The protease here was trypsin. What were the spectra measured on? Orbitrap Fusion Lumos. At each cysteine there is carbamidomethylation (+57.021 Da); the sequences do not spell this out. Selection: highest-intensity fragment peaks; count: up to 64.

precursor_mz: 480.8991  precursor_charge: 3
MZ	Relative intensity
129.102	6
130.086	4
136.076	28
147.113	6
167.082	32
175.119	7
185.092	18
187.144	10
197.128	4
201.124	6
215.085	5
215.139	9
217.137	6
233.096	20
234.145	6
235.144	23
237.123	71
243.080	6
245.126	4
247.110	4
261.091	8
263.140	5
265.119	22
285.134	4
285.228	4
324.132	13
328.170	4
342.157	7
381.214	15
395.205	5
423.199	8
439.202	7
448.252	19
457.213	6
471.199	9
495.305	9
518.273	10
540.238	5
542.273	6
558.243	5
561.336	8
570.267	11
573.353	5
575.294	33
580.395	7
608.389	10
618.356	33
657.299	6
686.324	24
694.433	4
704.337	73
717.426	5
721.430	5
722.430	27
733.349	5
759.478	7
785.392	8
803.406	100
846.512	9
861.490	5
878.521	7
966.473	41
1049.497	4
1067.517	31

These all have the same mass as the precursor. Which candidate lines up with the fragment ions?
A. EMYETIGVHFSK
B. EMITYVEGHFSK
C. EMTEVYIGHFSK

Candidate B. The b and y ions that match come to 5 for A, 10 for B and 6 for C.

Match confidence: 99%
Peak annotations:
- 129.102: y1-H2O
- 130.086: y1-NH3
- 136.076: imm(Y)
- 147.113: y1
- 187.144: internal IT-CO
- 197.128: internal IT-H2O
- 215.139: internal IT
- 233.096: a2
- 234.145: y2
- 235.144: internal YV-CO
- 237.123: internal TY-CO
- 243.080: b2-H2O
- 247.110: internal TY-H2O
- 261.091: b2
- 263.140: internal YV
- 265.119: internal TY
- 285.134: internal HF
- 324.132: internal EGH
- 342.157: internal GHF
- 381.214: y3
- 423.199: internal VEGH
- 457.213: b4-H2O
- 471.199: internal EGHF
- 518.273: y4
- 575.294: y5
- 686.324: y6-H2O
- 704.337: y6
- 785.392: y7-H2O
- 803.406: y7
- 966.473: y8
- 1067.517: y9